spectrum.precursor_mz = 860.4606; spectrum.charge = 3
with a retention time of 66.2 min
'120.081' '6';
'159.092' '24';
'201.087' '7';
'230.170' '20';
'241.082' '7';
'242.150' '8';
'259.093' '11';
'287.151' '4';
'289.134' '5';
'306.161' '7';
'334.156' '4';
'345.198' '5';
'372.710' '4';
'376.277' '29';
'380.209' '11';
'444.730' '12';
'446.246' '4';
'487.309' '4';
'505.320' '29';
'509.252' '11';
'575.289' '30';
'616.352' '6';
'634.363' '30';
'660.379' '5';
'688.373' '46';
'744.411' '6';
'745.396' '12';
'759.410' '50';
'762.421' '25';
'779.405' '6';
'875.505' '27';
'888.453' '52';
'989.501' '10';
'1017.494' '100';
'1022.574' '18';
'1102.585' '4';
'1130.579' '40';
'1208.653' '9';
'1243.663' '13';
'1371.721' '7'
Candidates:
1. [TMT6plex]-DTELAEELLQWFLQEEK[TMT6plex] (prob. 99%)
Elemental formula: C112[13C]8H185N23[15N]2O37 | Calculated mass: 2578.3572 Da | Precursor mass error: +1.1 ppm | Share of listed intensity explained: 93% | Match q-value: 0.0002 | From protein: Clathrin heavy chain 1 (Cltc, P11442) | Residues whose order the peaks leave open: none
Ion assignments:
376.277  y1
505.320  y2
634.363  y3
762.421  y4
875.505  y5
1022.574  y6
1208.653  y7
345.198  b1
446.246  b2
575.289  b3
688.373  b4
759.410  b5
888.453  b6
1017.494  b7
1130.579  b8
1243.663  b9
1371.721  b10
487.309  y2-H2O
616.352  y3-H2O
744.411  y4-H2O
745.396  y4-NH3
372.710  y4-H2O++
660.379  a4
989.501  a7
1102.585  a8
201.087  int AE
241.082  int EE-H2O
242.150  int LQ
259.093  int EE
306.161  int WF-CO
334.156  int WF
120.081  immonium F
159.092  immonium W
230.170  intact tag

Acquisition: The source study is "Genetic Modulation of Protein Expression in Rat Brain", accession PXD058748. Sample source (organism): Rattus norvegicus. The sample: material: whole brain. Cleavage enzyme: trypsin. Fragmentation was carried out by HCD, with Orbitrap Fusion as the instrument.